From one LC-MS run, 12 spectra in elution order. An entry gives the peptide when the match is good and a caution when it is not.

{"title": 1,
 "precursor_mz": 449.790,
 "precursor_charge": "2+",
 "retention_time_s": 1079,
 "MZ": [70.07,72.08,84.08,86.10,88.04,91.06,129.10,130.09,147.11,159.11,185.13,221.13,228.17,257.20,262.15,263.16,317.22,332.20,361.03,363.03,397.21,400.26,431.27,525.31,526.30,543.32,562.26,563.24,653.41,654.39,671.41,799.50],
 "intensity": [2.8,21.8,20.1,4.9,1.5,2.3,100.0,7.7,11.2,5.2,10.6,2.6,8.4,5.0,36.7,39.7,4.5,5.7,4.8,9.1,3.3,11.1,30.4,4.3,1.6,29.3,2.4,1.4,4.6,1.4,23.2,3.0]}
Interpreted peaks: 70.07 imm(P), 72.08 imm(V), 84.08 imm(K-NH3), 86.10 imm(L/I), 129.10 y1-H2O, 130.09 y1-NH3, 147.11 y1, 228.17 b2, 257.20 internal-KK, 263.16 y5-H2O++, 317.22 y3, 397.21 internal-PEGL, 400.26 y7++, 525.31 y5-H2O, 543.32 y5, 653.41 y6-H2O, 654.39 y6-NH3, 671.41 y6, 799.50 y7
Top hit: VKKPEGLK
Confidence: strong, 90%
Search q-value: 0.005 | Taxon: Plasmodium falciparum

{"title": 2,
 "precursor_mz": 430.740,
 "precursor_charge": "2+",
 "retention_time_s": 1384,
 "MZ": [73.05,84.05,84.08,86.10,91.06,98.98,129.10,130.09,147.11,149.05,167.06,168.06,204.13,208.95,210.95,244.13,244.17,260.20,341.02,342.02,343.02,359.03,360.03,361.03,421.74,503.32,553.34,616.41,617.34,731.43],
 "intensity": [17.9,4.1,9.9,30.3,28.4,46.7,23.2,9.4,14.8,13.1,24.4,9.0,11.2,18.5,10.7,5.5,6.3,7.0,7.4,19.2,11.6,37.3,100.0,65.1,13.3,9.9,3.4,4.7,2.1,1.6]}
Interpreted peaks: 84.05 imm(E-H2O), 84.08 imm(K-NH3), 86.10 imm(L/I), 129.10 y1-H2O, 130.09 y1-NH3, 147.11 y1, 260.20 y2, 421.74 prec-H2O++, 503.32 y4, 616.41 y5, 731.43 y6
Top hit: EDIDKLK
Confidence: weak, 45%
Other possibilities: EDIDKIK - weak, 45%
Mass alone cannot separate the I and L versions.

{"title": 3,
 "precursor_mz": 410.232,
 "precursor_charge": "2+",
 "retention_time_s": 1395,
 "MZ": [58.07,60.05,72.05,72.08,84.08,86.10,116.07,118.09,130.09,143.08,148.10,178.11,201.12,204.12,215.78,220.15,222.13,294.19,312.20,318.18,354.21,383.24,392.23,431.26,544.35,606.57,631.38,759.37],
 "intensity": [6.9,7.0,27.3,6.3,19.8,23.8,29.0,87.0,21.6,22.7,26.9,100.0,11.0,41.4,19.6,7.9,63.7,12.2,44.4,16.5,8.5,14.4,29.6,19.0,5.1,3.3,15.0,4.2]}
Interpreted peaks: 60.05 a1, 84.08 imm(K-NH3), 86.10 imm(L/I), 130.09 y1-NH3, 318.18 y3, 431.26 y4, 544.35 y5, 631.38 y6
Top hit: STSIINGK
Confidence: strong, 90%
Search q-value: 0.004 | Taxon: Plasmodium falciparum

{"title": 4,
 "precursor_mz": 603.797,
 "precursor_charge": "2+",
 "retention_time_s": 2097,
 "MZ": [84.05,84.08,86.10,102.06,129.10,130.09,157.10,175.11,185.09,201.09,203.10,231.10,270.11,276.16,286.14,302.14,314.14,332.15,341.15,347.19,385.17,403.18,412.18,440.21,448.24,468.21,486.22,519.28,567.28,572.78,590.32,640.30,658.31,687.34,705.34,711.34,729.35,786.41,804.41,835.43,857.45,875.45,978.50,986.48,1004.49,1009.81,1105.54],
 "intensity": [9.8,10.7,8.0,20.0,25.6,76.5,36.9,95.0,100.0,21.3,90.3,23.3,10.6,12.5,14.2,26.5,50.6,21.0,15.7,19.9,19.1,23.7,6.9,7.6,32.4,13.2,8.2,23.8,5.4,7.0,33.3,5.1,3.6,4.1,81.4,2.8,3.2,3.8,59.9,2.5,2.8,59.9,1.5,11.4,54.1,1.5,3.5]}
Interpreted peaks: no assignments
Top hit: unknown

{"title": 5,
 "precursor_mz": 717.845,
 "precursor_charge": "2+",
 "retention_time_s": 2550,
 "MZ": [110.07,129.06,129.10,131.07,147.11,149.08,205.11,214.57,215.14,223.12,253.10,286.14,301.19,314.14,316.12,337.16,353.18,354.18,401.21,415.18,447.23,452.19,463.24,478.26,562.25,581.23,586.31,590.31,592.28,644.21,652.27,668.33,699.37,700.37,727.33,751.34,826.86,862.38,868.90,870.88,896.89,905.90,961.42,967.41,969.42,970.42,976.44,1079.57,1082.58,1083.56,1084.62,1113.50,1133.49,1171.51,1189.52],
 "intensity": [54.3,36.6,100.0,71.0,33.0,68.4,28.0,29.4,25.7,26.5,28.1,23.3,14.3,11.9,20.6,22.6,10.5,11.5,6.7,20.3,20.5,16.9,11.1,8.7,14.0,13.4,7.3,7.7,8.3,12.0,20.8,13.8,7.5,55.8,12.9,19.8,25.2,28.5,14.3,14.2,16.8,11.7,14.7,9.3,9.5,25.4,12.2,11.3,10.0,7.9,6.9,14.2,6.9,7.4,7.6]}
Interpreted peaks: no assignments
Top hit: unknown

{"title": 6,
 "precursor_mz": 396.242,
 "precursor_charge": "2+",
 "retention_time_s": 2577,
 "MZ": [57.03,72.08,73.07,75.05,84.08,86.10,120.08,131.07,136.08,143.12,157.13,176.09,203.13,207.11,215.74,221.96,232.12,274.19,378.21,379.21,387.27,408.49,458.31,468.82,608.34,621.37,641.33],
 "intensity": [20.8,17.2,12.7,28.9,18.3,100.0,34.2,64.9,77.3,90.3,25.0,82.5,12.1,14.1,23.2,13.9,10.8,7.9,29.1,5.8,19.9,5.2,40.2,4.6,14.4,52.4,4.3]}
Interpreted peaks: 72.08 imm(V), 86.10 imm(L/I), 136.08 imm(Y), 143.12 a2, 274.19 y2, 387.27 y3, 458.31 y4, 621.37 y5
Top hit: GIYAIVR
Confidence: moderate, 80%

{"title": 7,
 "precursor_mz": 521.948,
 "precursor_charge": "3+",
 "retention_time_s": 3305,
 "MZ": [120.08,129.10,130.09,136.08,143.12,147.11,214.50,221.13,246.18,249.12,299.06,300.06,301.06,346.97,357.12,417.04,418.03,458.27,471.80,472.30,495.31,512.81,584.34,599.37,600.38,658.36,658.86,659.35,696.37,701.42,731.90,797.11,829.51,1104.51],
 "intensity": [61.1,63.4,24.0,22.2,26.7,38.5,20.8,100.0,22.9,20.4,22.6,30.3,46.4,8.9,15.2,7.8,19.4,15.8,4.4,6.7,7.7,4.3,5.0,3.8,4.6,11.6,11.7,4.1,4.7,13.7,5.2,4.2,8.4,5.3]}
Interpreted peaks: 120.08 imm(F), 129.10 y1-H2O, 130.09 y1-NH3, 147.11 y1, 221.13 a2, 246.18 y2, 249.12 b2, 471.80 y8++, 658.36 y11++, 658.86 y11++ iso1, 701.42 y6, 731.90 y12++, 829.51 y7
Top hit: TFEEDLKNEVIVK
Confidence: very strong, 98%
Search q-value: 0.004 | Taxon: Plasmodium falciparum

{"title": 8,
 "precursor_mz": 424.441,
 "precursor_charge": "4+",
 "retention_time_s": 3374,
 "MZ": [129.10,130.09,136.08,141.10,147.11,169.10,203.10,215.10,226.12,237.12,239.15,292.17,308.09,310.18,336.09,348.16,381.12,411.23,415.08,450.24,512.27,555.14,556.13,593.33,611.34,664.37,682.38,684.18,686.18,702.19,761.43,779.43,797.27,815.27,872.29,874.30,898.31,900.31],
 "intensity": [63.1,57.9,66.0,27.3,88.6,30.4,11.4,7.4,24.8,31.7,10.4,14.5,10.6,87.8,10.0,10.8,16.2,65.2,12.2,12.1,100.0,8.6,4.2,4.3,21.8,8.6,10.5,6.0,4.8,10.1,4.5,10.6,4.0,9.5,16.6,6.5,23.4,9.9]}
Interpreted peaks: no assignments
Top hit: unassigned

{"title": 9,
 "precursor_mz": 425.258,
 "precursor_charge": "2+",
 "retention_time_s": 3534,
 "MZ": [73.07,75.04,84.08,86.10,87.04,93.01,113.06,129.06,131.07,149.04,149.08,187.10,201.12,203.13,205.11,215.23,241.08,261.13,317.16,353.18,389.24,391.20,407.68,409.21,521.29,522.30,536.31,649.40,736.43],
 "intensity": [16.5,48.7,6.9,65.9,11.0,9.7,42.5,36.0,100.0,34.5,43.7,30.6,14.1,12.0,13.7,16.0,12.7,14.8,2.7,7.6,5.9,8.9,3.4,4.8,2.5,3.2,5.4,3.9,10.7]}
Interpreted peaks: 84.08 imm(K-NH3), 86.10 imm(L/I), 201.12 b2, 389.24 y3, 536.31 y4, 649.40 y5, 736.43 y6
Top hit: LSLFLEK
Confidence: moderate, 75%

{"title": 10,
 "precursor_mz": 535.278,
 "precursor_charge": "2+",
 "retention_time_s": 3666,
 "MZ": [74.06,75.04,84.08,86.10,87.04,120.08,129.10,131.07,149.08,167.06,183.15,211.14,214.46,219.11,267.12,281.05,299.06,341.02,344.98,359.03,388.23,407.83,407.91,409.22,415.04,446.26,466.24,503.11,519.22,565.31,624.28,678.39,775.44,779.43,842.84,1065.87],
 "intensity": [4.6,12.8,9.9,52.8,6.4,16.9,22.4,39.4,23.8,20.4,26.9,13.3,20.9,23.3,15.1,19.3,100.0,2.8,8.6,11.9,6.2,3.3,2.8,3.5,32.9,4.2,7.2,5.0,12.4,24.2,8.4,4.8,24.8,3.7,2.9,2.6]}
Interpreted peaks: 86.10 imm(L/I), 120.08 imm(F), 267.12 a2, 388.23 y7++, 409.22 y3, 466.24 y4, 565.31 y5, 678.39 y6, 775.44 y7
Top hit: YMPIVGFSR
Confidence: strong, 95%
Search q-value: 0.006 | Taxon: Plasmodium falciparum

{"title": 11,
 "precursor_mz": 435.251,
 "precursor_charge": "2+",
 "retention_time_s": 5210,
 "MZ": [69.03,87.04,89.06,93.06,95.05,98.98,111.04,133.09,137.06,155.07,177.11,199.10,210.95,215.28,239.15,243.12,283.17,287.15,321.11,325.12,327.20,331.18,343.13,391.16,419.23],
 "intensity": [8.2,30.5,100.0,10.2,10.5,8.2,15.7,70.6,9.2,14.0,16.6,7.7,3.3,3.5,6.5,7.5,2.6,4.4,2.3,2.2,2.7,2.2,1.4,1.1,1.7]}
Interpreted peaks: no assignments
Top hit: none found

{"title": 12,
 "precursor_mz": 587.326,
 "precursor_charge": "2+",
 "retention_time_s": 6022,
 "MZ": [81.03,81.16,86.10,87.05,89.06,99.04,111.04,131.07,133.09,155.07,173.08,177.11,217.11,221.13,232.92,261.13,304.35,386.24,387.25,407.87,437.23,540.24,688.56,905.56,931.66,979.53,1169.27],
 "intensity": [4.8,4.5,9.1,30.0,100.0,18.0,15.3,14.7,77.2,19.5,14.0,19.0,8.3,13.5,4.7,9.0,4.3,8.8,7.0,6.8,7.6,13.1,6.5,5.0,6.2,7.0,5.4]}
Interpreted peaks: no assignments
Top hit: unknown

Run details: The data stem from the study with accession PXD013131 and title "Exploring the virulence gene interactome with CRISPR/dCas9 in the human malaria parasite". The analysed material came from Plasmodium falciparum 3D7. Formaldehyde cross-linked ring-stage parasites, nuclear chromatin sonicated, anti-HA immunoprecipitation of dCas9-3HA, on-bead trypsin/LysC digestion, C18 StageTip desalting; nanoLC-MS/MS data-dependent label-free on Q Exactive HF-X. For digestion, trypsin was used. Instrument and fragmentation method: Q Exactive HF-X, HCD.